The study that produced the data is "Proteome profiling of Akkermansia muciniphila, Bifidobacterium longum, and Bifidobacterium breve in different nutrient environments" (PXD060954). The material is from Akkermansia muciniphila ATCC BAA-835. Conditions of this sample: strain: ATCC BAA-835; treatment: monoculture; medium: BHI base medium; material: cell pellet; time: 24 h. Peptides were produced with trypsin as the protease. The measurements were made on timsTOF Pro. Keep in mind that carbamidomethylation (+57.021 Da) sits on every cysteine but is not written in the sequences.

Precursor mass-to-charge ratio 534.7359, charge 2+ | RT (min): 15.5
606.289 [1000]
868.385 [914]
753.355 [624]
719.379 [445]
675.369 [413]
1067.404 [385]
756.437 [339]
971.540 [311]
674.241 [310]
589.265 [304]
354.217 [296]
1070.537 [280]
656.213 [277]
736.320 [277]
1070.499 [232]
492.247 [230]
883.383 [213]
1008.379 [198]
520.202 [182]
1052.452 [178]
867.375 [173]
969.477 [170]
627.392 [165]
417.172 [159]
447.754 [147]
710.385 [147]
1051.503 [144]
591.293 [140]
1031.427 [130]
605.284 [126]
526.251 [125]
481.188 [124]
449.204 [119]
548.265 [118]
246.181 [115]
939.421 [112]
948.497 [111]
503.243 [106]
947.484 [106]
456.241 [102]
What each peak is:
246.181,y2 +VK
492.247,y4 +DM
606.289,y5 +N
753.355,y6 +F
868.385,y7 +D
939.421,y8 +A
589.265,y5-NH3
674.241,b6-H2O
Plausible peptides:
1. EADFNDMVK | high
Modified residues: none; Formula: C45H69N11O17S; Calculated monoisotopic mass: 1067.4594 Da; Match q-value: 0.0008; From protein: Outer membrane chaperone Skp (OmpH) (Amuc_0405, B2UND1); Taxon: Akkermansia muciniphila; Neutral mass: 1067.457 Da; Specificity: one end was not made by the enzyme; Order not shown by the fragments: D6-M7, V8-K9